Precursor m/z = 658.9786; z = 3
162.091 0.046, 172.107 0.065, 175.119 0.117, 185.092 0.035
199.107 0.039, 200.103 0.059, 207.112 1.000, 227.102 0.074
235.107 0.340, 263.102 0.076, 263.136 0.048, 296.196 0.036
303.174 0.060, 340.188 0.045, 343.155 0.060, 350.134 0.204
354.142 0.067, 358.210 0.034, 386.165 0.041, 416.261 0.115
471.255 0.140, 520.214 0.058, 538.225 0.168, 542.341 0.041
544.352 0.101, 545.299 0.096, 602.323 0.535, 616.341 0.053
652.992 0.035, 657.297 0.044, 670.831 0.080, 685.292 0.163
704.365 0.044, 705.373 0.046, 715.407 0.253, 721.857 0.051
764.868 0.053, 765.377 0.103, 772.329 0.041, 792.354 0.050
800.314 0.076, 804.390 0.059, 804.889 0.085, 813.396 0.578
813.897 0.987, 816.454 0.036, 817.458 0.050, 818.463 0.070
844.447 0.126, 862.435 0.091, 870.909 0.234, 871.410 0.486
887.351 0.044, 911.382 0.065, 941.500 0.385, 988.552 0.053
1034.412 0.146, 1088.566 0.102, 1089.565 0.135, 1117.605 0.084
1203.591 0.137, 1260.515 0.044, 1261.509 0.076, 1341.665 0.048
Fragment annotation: 175.119 y1 | 185.092 int. PS | 199.107 int. PE-CO | 207.112 a2 | 227.102 int. PE | 235.107 b2 | 263.102 int. FD | 303.174 y2 | 350.134 b3 | 354.142 int. THD | 358.210 y6^2 | 416.261 y3 | 471.255 y8^2 | 538.225 int. PSTHD | 545.299 y4 | 602.323 y5 | 670.831 y11^2 | 685.292 int. PSTHDF | 715.407 y6 | 764.868 y13^2 | 772.329 b7 | 804.390 y14-H2O^2 | 804.889 y14-NH3^2 | 813.396 y14^2 | 813.897 y14^2 iso1 | 844.447 y7 | 870.909 y15^2 | 871.410 y15^2 iso1 | 887.351 b8 | 941.500 y8 | 1034.412 b9 | 1088.566 y9 | 1089.565 y9 iso1 | 1203.591 y10 | 1260.515 b11
Ranked matches: {"SFDPSTHDFPELGELQR": "99%"}
Modified residues: none
Calculated monoisotopic mass: 1973.9119 Da
Mass error: +1.0 ppm
Explained intensity: 81%
Bonds covered: 14 of 16
Precursor neutral mass: 1973.914 Da
Order not fixed by the main ion series: S1-F2, S5-T6

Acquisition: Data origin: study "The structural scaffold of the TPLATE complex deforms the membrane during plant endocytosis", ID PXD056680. The origin of the sample is Arabidopsis thaliana. Digest: trypsin.